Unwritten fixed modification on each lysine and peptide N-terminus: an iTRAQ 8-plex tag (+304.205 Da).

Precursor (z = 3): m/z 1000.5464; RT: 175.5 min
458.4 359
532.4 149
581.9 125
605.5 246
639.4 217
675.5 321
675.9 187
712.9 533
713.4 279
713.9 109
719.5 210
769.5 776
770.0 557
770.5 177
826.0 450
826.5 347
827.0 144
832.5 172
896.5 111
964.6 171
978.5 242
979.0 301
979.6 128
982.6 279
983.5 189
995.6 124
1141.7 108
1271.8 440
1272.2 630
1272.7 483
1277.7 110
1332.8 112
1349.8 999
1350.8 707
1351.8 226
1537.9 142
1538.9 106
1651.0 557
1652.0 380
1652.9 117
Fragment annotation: 458.4: y4, 605.5: y5 +F, 719.5: y6 +N, 832.5: y7 +L, 995.6: y8 +Y, 1349.8: y12, 675.5: y12(2+), 964.6: b6, 532.4: b7(2+) +V, 581.9: b8(2+) +V, 1277.7: b9 +D, 639.4: b9(2+), 712.9: b10(2+) +F, 1537.9: b11 +L, 769.5: b11(2+), 1651.0: b12 +L, 826.0: b12(2+), 1271.8: b20(2+), 978.5: y8-NH3, 1332.8: y12-NH3, 1350.8: y12 iso1, 1538.9: b11 iso1, 1652.0: b12 iso1
Top candidate: EESQSVVVDFLLPTGVYLNFPVSR [0.90]
Theoretical neutral mass: 2998.5958 Da
Precursor mass error: +7.2 ppm
Share of listed intensity explained: 64%
Backbone bonds with an ion: 12 of 23
Order not fixed by the main ion series: E1-V6, P13-V16, P21-R24

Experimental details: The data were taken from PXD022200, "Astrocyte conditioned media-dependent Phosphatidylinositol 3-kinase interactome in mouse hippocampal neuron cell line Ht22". Taxonomy: Mus musculus. Sample details: strain: Ht22; material: cells; extract: PI3K p85 immunoprecipitate; mixed channels: astrocyte conditioned media x3, cell-free media x3, blocking-peptide negative control. The digesting enzyme was trypsin. Run on Orbitrap Fusion, fragmented with CID. Fragment masses are of low resolution, good to about 0.5 m/z.